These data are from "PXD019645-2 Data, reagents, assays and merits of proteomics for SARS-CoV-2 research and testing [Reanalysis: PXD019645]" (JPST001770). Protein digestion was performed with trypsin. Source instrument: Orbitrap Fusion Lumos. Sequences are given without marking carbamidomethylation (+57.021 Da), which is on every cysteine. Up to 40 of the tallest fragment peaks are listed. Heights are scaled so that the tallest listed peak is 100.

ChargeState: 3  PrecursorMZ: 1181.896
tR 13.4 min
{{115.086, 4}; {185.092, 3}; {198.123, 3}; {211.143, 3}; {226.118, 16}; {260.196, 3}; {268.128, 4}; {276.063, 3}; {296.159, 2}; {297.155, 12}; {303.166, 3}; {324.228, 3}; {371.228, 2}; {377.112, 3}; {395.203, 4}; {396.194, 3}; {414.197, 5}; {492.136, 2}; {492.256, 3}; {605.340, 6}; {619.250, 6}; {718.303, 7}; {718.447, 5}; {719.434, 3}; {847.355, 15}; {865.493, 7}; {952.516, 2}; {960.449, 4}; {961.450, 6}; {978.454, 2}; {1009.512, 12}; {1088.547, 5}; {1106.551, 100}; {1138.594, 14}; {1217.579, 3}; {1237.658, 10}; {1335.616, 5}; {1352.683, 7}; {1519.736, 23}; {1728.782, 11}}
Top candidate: LGSHPLLFSGEVDCTDPQAPSTQPPTCYVELK [highly likely, 90%]
PTMs: only the fixed ones; Chemical formula: C155H239N39O52S2; Calculated monoisotopic mass: 3542.6698 Da; Intensity explained: 82%; Cleavages seen: 13 of 31; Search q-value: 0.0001; Residues whose order the peaks leave open: L1-H4, L7-F8, G10-E11, C14-D16, P17-A19, P20-Q23, P25-E30, L31-K32
Assignments: 185.092 [int. PS]; 198.123 [int. PQ-CO]; 211.143 [int. PL]; 226.118 [int. PQ]; 260.196 [y2]; 276.063 [int. DC]; 296.159 [int. PPT]; 297.155 [int. PQA]; 324.228 [int. PLL]; 371.228 [y3-H2O]; 377.112 [int. DCT]; 395.203 [b4]; 414.197 [int. PSTQ]; 492.136 [int. DCTD]; 492.256 [b5]; 605.340 [b6]; 619.250 [int. PPTCY]; 865.493 [b8]; 952.516 [b9]; 1009.512 [y8]; 1088.547 [y9-H2O]; 1106.551 [y9]; 1138.594 [b11]; 1217.579 [y10-NH3]; 1237.658 [b12]; 1352.683 [b13]; 1519.736 [y13]; 1728.782 [b16]